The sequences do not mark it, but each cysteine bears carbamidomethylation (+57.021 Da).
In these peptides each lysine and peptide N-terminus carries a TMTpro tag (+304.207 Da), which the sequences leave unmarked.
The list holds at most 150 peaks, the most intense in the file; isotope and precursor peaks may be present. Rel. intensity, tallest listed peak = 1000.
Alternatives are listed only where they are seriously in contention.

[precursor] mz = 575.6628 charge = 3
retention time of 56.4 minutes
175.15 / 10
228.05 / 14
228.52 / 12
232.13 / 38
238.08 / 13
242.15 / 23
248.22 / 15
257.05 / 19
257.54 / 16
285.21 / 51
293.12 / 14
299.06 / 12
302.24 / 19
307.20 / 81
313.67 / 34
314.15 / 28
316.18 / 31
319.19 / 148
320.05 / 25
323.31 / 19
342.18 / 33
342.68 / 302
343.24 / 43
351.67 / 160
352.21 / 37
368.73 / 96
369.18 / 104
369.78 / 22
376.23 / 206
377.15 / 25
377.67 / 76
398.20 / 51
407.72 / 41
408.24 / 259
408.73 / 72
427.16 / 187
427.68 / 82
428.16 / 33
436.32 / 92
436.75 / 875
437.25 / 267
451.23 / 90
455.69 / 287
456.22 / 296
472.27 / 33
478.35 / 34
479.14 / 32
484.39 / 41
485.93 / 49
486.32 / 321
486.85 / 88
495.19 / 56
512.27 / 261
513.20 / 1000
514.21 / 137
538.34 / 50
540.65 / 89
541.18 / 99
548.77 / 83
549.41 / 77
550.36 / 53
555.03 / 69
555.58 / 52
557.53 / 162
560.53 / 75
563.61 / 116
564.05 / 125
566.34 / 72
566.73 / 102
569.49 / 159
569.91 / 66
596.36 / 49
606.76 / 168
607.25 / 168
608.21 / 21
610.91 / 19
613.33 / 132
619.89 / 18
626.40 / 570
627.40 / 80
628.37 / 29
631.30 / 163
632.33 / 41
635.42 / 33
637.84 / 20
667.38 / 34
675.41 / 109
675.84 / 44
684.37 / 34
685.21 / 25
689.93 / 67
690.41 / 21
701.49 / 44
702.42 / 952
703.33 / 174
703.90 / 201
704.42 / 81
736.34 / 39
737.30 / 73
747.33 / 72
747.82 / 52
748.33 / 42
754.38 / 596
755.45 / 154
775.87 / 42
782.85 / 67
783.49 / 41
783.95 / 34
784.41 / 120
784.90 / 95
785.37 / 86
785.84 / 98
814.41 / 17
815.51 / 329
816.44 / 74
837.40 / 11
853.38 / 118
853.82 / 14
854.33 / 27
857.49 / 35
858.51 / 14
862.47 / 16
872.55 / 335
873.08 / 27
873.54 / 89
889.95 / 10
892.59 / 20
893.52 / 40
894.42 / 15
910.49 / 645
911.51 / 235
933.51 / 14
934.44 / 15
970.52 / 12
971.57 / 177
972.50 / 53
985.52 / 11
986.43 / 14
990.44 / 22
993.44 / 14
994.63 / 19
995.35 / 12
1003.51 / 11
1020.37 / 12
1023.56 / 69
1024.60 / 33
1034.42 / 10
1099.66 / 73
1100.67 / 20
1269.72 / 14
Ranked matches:
- APGTAIGVQLGHSGR: very high, 99%
Modified residues: only the fixed ones
Precursor mass error: +0.7 ppm
Share of listed intensity explained: 64%
Backbone bonds with an ion: 11 of 14
Observed mass: 1723.967 Da
Order not shown by the fragments: P2-T4, G14-R15
Fragment assignments: y5 = 513.20, b5 = 702.42, b7++ = 436.75, y9 = 910.49, y7 = 754.38, y6 = 626.40, b7 = 872.55, b6 = 815.51, b8++ = 486.32, y4 = 456.22, y9++ = 455.69, y10++ or b3-H2O = 512.27, b6++ = 408.24, y9 isotope = 911.51, b1 = 376.23, b12++ = 703.90, y8++ = 427.16, b8 = 971.57, b5 isotope = 703.33, b10++ = 606.76, b4 = 631.30, y7 isotope = 755.45, y3 = 319.19, y5 isotope = 514.21, b4-H2O = 613.33, y8 = 853.38, y14++ = 675.41, y7-H2O++ = 368.73, y6 isotope = 627.40, y7++ = 377.67, b6 isotope = 816.44, b9 = 1099.66, y10 = 1023.56, y5-H2O = 495.19, b8 isotope = 972.50, b4 isotope = 632.33, y2 = 232.13, b5-H2O = 684.37, b11++ = 635.42, y10 isotope = 1024.60, b1 isotope = 377.15, b9 isotope = 1100.67, b11 = 1269.72

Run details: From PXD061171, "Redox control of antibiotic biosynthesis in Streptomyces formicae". Sample species: Streptomyces formicae. Sample details: material: whole-cell biomass; medium: SFM agar; time: 5 days growth. The digesting enzyme was trypsin. MS instrument: Orbitrap Eclipse | fragmentation: CID. MS2 resolution: low (0.5 m/z tolerance).